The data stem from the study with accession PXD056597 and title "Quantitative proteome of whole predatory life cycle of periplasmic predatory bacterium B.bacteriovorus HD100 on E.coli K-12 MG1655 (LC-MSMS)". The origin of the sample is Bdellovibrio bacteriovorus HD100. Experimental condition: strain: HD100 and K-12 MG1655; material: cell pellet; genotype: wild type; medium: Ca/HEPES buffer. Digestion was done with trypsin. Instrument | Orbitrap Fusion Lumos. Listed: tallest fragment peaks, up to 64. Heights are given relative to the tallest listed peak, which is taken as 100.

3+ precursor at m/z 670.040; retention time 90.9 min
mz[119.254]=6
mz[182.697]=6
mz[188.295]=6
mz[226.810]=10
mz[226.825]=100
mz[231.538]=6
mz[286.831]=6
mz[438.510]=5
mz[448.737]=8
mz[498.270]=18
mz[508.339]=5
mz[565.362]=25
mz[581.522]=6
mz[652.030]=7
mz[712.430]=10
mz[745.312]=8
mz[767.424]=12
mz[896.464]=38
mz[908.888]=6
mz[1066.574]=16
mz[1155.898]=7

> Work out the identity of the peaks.
896.464  b5
565.362  b2
1066.574  b7
767.424  b4
712.430  y4
508.339  y2

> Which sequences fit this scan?
#1 [+304.2071]-FISDEVAVMFGGK[+304.2071] (prob. 99%)

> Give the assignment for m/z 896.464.
m/z 896.464 is due to b5, that is, the first 5 residues (FISDE), charge 1+.

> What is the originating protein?
ABC-type dipeptide transport system, ATPase component (dppD, Q6MNM5), residues 521 to 533.